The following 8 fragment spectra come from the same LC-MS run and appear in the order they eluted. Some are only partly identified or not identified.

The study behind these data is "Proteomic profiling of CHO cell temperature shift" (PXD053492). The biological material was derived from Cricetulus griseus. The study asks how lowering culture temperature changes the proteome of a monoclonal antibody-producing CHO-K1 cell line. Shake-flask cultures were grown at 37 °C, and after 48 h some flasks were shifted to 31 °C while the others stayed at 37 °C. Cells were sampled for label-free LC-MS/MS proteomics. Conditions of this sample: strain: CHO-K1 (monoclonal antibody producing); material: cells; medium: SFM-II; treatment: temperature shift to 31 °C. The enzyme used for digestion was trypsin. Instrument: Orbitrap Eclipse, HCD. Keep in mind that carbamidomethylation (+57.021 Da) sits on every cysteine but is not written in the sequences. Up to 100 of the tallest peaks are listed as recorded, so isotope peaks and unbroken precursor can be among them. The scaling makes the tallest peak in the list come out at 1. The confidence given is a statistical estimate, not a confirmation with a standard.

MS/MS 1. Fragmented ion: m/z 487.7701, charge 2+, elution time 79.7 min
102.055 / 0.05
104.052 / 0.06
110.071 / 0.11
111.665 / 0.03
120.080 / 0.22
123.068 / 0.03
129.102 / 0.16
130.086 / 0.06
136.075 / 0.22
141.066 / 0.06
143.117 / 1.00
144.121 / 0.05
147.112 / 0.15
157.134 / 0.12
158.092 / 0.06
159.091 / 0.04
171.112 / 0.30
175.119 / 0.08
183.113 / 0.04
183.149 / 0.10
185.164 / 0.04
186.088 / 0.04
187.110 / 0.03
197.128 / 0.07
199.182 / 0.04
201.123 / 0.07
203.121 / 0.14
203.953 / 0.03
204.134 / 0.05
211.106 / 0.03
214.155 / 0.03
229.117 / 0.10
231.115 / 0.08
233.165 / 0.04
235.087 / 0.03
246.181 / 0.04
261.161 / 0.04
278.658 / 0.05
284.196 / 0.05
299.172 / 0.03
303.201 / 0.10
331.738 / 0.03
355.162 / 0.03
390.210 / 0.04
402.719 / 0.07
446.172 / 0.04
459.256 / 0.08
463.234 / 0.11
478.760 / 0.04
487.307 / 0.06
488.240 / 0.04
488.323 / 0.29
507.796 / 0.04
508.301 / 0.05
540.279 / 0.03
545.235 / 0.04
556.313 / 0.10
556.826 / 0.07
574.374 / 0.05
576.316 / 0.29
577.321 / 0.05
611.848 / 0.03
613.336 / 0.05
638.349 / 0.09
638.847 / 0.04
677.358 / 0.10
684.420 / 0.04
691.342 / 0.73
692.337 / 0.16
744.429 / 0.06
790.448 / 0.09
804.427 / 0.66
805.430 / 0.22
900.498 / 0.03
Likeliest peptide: GLLDICGVK
Confidence in the match: 99%
Explained intensity: 55%
Bonds covered: 8 of 8
Annotation: y1-18 = 129.102; y1-17 = 130.086; a2 = 143.117; a2 M+1 = 144.121; y1 = 147.112; b2 = 171.112; int LD-28 = 201.123; int LD = 229.117; y2 = 246.181; b3 = 284.196; y3 = 303.201; y7(2+) = 402.719; int DICG = 446.172; y8(2+) = 459.256; y4 = 463.234; prec-18(2+) = 478.760; y5 = 576.316; y5 M+1 = 577.321; y6 = 691.342; y7 = 804.427; y7 M+1 = 805.430

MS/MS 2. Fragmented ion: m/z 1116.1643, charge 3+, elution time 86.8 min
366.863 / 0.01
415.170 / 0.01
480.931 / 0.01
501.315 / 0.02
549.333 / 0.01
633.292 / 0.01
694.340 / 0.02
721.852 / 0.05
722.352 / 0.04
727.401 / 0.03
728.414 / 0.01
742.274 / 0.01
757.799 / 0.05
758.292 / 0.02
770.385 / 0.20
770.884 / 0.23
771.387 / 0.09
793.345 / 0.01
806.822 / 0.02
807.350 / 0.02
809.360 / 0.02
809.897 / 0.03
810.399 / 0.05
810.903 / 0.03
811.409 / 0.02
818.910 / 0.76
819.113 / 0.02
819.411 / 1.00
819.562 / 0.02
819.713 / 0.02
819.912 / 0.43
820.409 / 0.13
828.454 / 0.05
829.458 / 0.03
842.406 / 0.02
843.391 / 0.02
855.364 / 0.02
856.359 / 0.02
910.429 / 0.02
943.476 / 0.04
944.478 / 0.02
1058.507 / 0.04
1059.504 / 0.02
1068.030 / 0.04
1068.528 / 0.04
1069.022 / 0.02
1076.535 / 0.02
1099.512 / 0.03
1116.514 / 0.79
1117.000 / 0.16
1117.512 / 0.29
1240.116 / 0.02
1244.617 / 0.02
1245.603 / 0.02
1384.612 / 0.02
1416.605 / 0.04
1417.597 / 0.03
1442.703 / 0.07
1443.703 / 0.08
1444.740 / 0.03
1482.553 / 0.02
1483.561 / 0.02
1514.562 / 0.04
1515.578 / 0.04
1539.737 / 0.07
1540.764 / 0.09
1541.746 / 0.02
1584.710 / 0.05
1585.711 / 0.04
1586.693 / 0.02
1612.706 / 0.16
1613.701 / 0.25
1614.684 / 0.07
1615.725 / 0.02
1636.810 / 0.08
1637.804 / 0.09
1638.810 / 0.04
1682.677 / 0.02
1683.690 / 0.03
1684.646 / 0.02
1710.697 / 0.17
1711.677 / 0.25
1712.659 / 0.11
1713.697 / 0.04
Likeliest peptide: IDGETAS(+79.97)DSESRADPVPPPTSVDDTPEVLNR
Confidence in the match: 40%
Competing matches: IDGETASDS(+79.97)ESRADPVPPPTSVDDTPEVLNR [20%]; IDGETASDSES(+79.97)RADPVPPPTSVDDTPEVLNR [20%]; IDGET(+79.97)ASDSESRADPVPPPTSVDDTPEVLNR [10%]
The fragments leave the site open.
Annotation (first sequence): y4 = 501.315; y13(2+) = 721.852; y13(2+) M+1 = 722.352; y6 = 727.401; b14(2+) = 757.799; y14(2+) = 770.385; y14(2+) M+1 = 770.884; y14(2+) M+2 = 771.387; y15-18(2+) = 809.897; y15-17(2+) = 810.399; y15-17(2+) M+1 = 810.903; y15-17(2+) M+2 = 811.409; y15(2+) = 818.910; y15(2+) M+1 = 819.411; y15(2+) M+2 = 819.912; y15(2+) M+3 = 820.409; y7 = 828.454; y7 M+1 = 829.458; y8 = 943.476; y8 M+1 = 944.478; y9 = 1058.507; y9 M+1 = 1059.504; y11 = 1244.617; b14-98 = 1416.605; b14-98 M+1 = 1417.597; y13 = 1442.703; y13 M+1 = 1443.703; b14 = 1514.562; b14 M+1 = 1515.578; y14 = 1539.737; b30(2+) = 1586.693; b16-98 = 1612.706; b16-98 M+1 = 1613.701; y15 = 1636.810; y15 M+1 = 1637.804; y15 M+2 = 1638.810; a16 = 1682.677; a16 M+1 = 1683.690; b16 = 1710.697

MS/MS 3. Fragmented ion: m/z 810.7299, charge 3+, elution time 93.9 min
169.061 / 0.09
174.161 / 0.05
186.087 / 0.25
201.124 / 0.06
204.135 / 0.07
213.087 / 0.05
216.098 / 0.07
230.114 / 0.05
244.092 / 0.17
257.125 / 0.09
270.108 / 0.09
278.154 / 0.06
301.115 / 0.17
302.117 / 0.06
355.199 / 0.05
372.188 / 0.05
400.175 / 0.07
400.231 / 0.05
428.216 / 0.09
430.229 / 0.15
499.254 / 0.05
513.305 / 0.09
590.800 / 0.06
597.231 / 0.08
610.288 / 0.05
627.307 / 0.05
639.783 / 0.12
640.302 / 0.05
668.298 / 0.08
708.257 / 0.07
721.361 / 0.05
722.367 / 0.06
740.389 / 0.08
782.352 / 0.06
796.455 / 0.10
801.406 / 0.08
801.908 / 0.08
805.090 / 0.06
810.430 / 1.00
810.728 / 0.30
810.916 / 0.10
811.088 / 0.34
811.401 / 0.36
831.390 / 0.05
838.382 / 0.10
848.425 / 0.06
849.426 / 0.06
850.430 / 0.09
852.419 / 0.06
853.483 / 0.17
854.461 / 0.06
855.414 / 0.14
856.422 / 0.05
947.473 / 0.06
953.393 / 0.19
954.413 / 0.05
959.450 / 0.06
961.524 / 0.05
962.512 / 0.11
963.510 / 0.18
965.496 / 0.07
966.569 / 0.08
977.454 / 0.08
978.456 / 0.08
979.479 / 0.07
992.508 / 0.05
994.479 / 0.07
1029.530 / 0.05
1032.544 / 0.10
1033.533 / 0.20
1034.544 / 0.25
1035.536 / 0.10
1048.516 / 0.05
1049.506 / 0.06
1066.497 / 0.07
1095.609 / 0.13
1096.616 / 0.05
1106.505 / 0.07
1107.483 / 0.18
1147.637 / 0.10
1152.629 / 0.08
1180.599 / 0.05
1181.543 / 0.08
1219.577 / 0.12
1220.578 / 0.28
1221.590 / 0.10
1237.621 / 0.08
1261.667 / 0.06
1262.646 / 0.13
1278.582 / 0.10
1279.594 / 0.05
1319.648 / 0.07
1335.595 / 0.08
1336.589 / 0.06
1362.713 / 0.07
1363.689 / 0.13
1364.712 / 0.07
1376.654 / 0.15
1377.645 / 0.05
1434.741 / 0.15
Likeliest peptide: IKGDVPSVGLEGPDIDLQS(+79.97)PEGK
Confidence in the match: 98%
Explained intensity: 27%
Bonds covered: 13 of 22
Annotation: y2 = 204.135; int GPD = 270.108; y8-98(2+) = 428.216; y4 = 430.229; y5-98 = 499.254; b5 = 513.305; y11-98(2+) = 590.800; y5 = 597.231; y6-98 = 627.307; y11(2+) = 639.783; y12(2+) = 668.298; y6-17 = 708.257; y7-98 = 740.389; b8 = 796.455; y7 = 838.382; b9 = 853.483; y8-98 = 855.414; y8-98 M+1 = 856.422; y8 = 953.393; y18(2+) = 959.450; b10 = 966.569; b20(2+) = 1049.506; y9 = 1066.497; b11 = 1095.609; b11 M+1 = 1096.616; b12 = 1152.629; y11-98 = 1180.599; y12-98 = 1237.621; y11 = 1278.582; y11 M+1 = 1279.594; y12 = 1335.595; y12 M+1 = 1336.589; b14 = 1364.712

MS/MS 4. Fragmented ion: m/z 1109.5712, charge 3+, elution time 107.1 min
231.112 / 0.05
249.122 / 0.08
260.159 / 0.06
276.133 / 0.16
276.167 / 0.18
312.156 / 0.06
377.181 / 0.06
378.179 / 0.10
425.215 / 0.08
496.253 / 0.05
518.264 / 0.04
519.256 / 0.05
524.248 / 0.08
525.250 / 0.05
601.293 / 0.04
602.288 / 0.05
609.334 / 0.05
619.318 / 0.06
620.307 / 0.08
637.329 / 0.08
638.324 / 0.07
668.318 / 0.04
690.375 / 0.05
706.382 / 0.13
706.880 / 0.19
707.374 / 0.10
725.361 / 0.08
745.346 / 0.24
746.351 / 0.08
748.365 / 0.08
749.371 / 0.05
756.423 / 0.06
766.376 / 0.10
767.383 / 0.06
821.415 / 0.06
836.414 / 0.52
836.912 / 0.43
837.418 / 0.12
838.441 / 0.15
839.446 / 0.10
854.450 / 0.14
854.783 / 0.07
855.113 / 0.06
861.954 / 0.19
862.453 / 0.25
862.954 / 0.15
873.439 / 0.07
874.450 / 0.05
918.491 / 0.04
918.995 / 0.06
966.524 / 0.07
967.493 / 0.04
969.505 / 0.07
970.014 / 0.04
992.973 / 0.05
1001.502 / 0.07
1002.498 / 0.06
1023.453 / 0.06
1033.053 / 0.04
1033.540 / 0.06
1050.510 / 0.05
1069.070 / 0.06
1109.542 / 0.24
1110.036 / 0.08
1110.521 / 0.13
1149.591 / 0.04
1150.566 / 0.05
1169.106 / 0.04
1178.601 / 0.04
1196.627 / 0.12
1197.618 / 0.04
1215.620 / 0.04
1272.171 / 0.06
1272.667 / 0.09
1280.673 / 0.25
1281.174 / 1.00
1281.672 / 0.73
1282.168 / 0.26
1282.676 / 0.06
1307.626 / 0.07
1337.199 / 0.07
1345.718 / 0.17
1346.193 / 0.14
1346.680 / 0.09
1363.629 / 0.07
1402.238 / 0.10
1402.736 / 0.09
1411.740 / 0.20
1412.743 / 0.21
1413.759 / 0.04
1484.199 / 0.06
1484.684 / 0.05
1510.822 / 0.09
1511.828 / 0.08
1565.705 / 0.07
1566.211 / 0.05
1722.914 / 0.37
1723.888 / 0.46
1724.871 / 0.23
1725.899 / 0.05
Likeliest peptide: FTFQLEPQAQATQIPDVPVTLQKPEQDTR picked at isotope +1
Confidence in the match: 60%
Competing matches: FTFQLEPQAQ(+0.98)ATQIPDVPVTLQKPEQDTR [15%]; FTFQLEPQ(+0.98)AQATQIPDVPVTLQKPEQDTR [10%]
Annotation (first sequence): b2-18 = 231.112; b2 = 249.122; y2 = 276.167; int PDV = 312.156; int TFQ = 377.181; b3-18 = 378.179; int PQAQ = 425.215; a4 = 496.253; int FQLE = 518.264; y4 = 519.256; b4 = 524.248; b4 M+1 = 525.250; a5 = 609.334; b5-18 = 619.318; b5-17 = 620.307; b5 = 637.329; y12(2+) = 706.382; y12(2+) M+1 = 706.880; y6 = 745.346; y6 M+1 = 746.351; b6-18 = 748.365; b6-18 M+1 = 749.371; b6 = 766.376; b6 M+1 = 767.383; y15(2+) = 861.954; y15(2+) M+1 = 862.453; y15(2+) M+2 = 862.954; y7 = 873.439; y7 M+1 = 874.450; y16(2+) = 918.491; y16(2+) M+1 = 918.995; y8 = 1001.502; y8 M+1 = 1002.498; y18(2+) = 1033.053; y10 = 1215.620; y23-17(2+) = 1272.171; y23-17(2+) M+1 = 1272.667; y23(2+) = 1280.673; y23(2+) M+1 = 1281.174; y23(2+) M+2 = 1281.672; y23(2+) M+3 = 1282.168; y12 = 1411.740; y12 M+1 = 1412.743; y12 M+2 = 1413.759; y13 = 1510.822; y13 M+1 = 1511.828; y15 = 1722.914

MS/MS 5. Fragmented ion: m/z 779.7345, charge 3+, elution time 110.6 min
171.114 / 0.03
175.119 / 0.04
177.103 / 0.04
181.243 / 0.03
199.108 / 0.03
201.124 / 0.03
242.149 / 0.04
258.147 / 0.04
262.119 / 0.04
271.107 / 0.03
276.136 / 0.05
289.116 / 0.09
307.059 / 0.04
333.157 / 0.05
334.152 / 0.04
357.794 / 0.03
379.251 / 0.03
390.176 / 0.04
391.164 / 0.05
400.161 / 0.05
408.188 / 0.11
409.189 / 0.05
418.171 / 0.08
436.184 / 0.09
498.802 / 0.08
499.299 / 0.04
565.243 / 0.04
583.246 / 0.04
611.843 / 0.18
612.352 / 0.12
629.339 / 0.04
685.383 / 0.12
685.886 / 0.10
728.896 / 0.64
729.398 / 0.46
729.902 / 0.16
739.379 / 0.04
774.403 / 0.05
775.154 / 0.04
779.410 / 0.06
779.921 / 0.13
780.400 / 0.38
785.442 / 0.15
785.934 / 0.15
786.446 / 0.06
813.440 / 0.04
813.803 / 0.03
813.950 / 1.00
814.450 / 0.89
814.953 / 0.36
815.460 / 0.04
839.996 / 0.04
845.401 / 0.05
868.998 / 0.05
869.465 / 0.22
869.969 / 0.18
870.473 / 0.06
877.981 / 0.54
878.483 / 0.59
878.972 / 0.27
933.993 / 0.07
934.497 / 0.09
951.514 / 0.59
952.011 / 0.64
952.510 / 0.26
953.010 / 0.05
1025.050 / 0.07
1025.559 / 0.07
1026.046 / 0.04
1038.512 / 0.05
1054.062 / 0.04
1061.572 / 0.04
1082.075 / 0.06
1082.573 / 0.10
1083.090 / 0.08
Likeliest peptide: SSGGFFQGISFPEISTRPPLGR
Confidence in the match: 99%
Explained intensity: 78%
Bonds covered: 11 of 21
Annotation: int GI = 171.114; y1 = 175.119; int IS = 201.124; int GIS = 258.147; int GGF = 262.119; b4-18 = 271.107; int FQ = 276.136; b4 = 289.116; int FQG = 333.157; a5 = 408.188; int GGFF = 409.189; b5-18 = 418.171; b5 = 436.184; y9(2+) = 498.802; y9(2+) M+1 = 499.299; b6-18 = 565.243; b6 = 583.246; y11(2+) = 611.843; y12(2+) = 685.383; y12(2+) M+1 = 685.886; y13(2+) = 728.896; y13(2+) M+1 = 729.398; y13(2+) M+2 = 729.902; y14(2+) = 785.442; y15(2+) = 813.950; y15(2+) M+1 = 814.450; y15(2+) M+2 = 814.953; y15(2+) M+3 = 815.460; y16-17(2+) = 869.465; y16-17(2+) M+1 = 869.969; y16-17(2+) M+2 = 870.473; y16(2+) = 877.981; y16(2+) M+1 = 878.483; y17(2+) = 951.514; y17(2+) M+1 = 952.011; y17(2+) M+2 = 952.510; y17(2+) M+3 = 953.010; y18(2+) = 1025.050; y18(2+) M+1 = 1025.559; y20(2+) = 1082.075; y20(2+) M+1 = 1082.573

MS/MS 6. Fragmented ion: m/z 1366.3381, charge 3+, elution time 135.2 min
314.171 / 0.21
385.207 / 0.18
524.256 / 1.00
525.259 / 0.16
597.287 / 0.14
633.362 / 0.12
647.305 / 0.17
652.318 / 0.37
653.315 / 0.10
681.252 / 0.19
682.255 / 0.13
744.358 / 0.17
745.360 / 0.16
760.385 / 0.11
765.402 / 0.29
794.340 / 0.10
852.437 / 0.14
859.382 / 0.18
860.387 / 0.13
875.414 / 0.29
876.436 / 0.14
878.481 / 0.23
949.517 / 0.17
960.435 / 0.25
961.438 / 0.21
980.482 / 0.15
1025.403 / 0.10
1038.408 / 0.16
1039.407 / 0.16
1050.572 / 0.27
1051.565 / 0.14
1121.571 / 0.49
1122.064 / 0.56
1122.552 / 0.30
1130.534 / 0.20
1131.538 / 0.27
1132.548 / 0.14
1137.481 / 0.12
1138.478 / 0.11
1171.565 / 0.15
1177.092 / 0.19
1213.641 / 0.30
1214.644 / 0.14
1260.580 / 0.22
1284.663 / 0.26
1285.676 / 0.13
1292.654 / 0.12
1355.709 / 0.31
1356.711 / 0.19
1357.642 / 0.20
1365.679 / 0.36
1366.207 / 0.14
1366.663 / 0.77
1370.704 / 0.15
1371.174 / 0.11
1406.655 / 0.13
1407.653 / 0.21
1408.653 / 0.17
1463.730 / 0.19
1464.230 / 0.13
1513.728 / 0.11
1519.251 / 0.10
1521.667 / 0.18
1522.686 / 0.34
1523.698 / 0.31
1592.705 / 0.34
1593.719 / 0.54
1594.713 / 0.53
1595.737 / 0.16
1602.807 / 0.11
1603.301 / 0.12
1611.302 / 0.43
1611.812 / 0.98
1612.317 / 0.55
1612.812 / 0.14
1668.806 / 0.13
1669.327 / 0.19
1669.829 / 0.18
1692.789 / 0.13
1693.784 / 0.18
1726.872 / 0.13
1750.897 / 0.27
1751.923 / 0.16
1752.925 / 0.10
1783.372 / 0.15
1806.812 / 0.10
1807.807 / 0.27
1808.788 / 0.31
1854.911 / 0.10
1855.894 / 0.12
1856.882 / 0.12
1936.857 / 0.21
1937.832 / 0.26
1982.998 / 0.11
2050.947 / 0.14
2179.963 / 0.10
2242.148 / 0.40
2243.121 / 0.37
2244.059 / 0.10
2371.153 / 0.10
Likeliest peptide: ALEAFDLDPAQWGVNVQ(+0.98)PYSGSPANLAAYTALLQPHDR
Confidence in the match: 65%
Competing matches: ALEAFDLDPAQWGVNVQPYSGSPAN(+0.98)LAAYTALLQPHDR [15%]; ALEAFDLDPAQWGVN(+0.98)VQPYSGSPANLAAYTALLQPHDR [15%]
The fragments leave the site open.
Annotation (first sequence): b3 = 314.171; b4 = 385.207; y4 = 524.256; y4 M+1 = 525.259; b6 = 647.305; y5 = 652.318; b7 = 760.385; y6 = 765.402; b8 = 875.414; y7 = 878.481; y8 = 949.517; y9 = 1050.572; y21(2+) = 1121.571; y21(2+) M+1 = 1122.064; b11 = 1171.565; y22-18(2+) = 1177.092; y10 = 1213.641; y10 M+1 = 1214.644; y11 = 1284.663; y11 M+1 = 1285.676; y24(2+) = 1292.654; y12 = 1355.709; y12 M+1 = 1356.711; b12 = 1357.642; y26(2+) = 1370.704; y27(2+) = 1463.730; y27(2+) M+1 = 1464.230; b14 = 1513.728; y30-18(2+) = 1602.807; y30-18(2+) M+1 = 1603.301; y30(2+) = 1611.812; y30(2+) M+1 = 1612.317; y30(2+) M+2 = 1612.812; b16 = 1726.872; y16 = 1750.897; y33(2+) = 1783.372; b17 = 1855.894; b17 M+1 = 1856.882; y21 = 2242.148; y22 = 2371.153

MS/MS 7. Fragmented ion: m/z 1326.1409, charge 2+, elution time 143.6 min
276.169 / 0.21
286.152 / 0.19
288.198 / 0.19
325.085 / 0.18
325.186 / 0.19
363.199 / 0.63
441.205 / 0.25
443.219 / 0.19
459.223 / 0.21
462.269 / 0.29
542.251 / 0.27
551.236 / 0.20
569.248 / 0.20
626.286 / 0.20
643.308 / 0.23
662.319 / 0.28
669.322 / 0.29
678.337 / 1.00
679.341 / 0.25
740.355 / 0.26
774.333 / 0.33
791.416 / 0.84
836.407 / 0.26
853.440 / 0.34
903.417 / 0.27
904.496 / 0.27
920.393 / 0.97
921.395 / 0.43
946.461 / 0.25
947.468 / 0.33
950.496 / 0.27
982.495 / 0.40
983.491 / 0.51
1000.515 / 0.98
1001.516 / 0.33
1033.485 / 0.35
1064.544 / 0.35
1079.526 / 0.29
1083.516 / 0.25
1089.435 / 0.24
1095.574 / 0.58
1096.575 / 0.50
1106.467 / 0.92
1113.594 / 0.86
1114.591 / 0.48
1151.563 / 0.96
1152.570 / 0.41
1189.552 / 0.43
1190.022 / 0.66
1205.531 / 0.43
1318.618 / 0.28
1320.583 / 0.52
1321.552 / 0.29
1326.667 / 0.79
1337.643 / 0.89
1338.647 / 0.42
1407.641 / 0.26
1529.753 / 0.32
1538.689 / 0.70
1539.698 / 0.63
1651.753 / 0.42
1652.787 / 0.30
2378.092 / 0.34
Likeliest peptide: ATLQDNPLFLPVEDTSYQWVDSL
Confidence in the match: 60%
Annotation: int NPL = 325.186; b6-17 = 626.286; b6 = 643.308; b7 = 740.355; b8-17 = 836.407; b8 = 853.440; b9-18 = 982.495; b9-17 = 983.491; b9 = 1000.515; b9 M+1 = 1001.516; b10-18 = 1095.574; b10-18 M+1 = 1096.575; b10 = 1113.594; b10 M+1 = 1114.591; y13 = 1538.689; y13 M+1 = 1539.698; y14 = 1651.753

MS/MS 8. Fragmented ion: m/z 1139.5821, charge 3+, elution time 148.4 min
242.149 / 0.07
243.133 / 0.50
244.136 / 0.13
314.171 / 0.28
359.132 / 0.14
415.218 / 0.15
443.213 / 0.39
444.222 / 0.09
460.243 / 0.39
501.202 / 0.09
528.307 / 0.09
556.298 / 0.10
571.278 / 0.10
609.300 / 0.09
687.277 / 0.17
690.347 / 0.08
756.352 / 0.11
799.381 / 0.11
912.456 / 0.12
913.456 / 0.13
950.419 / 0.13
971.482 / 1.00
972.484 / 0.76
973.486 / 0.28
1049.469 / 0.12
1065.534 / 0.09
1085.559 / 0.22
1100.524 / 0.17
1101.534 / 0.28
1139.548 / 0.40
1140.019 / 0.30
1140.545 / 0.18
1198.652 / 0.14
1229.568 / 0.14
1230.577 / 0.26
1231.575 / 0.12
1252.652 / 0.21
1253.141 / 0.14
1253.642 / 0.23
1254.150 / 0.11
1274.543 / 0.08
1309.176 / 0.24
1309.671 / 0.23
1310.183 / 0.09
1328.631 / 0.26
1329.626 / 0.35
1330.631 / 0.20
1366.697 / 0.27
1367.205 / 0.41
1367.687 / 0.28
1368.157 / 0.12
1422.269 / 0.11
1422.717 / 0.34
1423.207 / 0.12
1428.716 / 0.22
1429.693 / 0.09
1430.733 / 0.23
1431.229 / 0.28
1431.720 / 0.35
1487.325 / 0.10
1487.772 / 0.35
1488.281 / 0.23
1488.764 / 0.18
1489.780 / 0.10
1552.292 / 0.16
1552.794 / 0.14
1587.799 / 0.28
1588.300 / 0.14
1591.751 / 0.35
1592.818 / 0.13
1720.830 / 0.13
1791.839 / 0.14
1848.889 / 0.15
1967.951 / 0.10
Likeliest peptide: unknown